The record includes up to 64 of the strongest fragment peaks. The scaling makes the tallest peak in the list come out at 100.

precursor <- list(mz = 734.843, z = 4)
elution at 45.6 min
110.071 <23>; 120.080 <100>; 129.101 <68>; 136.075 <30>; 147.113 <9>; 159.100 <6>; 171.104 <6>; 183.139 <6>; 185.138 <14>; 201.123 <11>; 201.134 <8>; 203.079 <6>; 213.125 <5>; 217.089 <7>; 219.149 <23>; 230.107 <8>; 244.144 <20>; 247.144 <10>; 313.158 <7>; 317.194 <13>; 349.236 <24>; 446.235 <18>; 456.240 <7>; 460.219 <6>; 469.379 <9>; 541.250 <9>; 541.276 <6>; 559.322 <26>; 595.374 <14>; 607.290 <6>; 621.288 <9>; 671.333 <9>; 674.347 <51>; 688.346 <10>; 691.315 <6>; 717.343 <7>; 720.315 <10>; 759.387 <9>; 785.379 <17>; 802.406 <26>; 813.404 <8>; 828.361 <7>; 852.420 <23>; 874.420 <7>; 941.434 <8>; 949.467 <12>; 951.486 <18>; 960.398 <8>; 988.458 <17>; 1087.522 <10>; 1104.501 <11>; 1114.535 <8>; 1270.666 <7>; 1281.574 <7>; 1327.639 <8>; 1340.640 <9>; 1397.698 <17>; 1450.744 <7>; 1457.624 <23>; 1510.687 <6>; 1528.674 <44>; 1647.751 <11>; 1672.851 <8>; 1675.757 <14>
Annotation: 317.194 is y3 +AAR | 159.100 is y3^2 | 446.235 is y4 +E | 559.322 is y5 +L | 674.347 is y6 +D | 802.406 is y7 +Q | 949.467 is y8 +F | 247.144 is b2 +FV | 828.361 is b7 | 941.434 is b8 +L | 1104.501 is b9 +Y | 621.288 is b10^2 +H | 1457.624 is b12 +SE | 1528.674 is b13 +A | 1675.757 is b14 +F | 785.379 is y7-NH3 | 720.315 is b12-H2O^2 | 1510.687 is b13-H2O | 219.149 is a2 | 1647.751 is a14 | 460.219 is int(FPTN) | 110.071 is Imm-H | 120.080 is Imm-F | 136.075 is Imm-Y
Ranked matches:
- FVQ[Deamidated]DAHELYHSEAFPTNFQDLEAAR (fair)

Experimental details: The proteins had been digested by trypsin.